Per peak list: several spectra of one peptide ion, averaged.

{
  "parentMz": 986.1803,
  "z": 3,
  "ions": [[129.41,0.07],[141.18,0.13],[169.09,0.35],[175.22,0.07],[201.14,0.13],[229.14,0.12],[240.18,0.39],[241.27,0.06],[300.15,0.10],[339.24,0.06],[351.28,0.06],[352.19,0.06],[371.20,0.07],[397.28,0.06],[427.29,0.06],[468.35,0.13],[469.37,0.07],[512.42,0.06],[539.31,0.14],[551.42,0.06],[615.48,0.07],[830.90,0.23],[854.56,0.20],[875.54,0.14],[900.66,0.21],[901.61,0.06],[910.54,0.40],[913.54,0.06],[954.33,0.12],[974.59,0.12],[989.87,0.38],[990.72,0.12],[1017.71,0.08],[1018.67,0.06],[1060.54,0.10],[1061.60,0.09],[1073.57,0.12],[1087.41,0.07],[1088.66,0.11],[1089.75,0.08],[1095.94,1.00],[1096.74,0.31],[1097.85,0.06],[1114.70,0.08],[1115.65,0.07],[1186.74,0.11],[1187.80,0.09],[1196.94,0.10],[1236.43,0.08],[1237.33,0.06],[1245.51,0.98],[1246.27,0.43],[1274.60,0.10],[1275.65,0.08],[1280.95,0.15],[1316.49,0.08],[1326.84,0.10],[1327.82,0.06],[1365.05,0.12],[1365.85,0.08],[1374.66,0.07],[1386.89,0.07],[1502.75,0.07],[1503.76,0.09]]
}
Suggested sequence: VEPAAPSDPDAPIRLTPDVDGEVLQNLK (90%)
Modified residues: none
Order not shown by the fragments: V1-E2, S7-D8, P9-D10, P12-T16, P17-D18, V19-D20, G21-V23, L24-K28
Peaks accounted for: 615.48: y5, 900.66: y8, 1114.70: y10, 1326.84: y12, 954.33: y17++, 989.87: y18++, 1095.94: y20++, 1196.94: y22++, 1245.51: y23++, 830.90: y23+++, 1280.95: y24++, 854.56: y24+++, 1316.49: y25++, 1365.05: y26++, 910.54: y26+++, 229.14: b2, 397.28: b4, 468.35: b5, 1236.43: y23-H2O++, 201.14: a2, 901.61: y8 M+1, 1327.82: y12 M+1

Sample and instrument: Sample from Zea mays. Fragmentation = HCD. Fragment tolerance: 0.5 m/z.